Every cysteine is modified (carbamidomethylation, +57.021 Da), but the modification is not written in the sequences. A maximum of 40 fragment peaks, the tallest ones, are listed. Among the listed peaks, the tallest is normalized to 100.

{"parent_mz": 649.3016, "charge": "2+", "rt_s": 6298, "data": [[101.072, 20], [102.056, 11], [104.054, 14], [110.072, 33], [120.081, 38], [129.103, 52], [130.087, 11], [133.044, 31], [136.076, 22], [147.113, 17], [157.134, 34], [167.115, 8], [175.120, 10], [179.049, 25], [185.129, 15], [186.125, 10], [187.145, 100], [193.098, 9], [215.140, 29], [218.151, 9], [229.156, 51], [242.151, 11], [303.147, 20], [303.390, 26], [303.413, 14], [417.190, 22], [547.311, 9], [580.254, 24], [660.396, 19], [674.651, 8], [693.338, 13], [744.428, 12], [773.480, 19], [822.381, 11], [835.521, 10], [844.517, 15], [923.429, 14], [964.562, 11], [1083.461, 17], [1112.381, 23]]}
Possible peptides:
#1 TLCTEIYGGHF (0.99)
PTMs: only the fixed ones
Elemental formula: C58H84N14O18S
Calculated monoisotopic mass: 1296.5809 Da
Mass error: +6.0 ppm
Share of listed intensity explained: 46%
Bonds covered: 7 of 10
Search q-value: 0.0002
Peptide ends: one end was not made by the enzyme
Stretches of unproven order: T1-L2, H10-F11
Ion assignments: [(303.147, "y2"), (417.190, "y4"), (580.254, "y5"), (693.338, "y6"), (822.381, "y7"), (923.429, "y8"), (1083.461, "y9"), (215.140, "b2"), (187.145, "a2"), (102.056, "imm E"), (110.072, "imm H"), (120.081, "imm F"), (133.044, "imm C(cam)"), (136.076, "imm Y")]

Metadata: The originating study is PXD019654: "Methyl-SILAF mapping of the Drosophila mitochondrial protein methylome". Source organism: Drosophila melanogaster. Digestion protease: trypsin. Fragment ions were generated by HCD.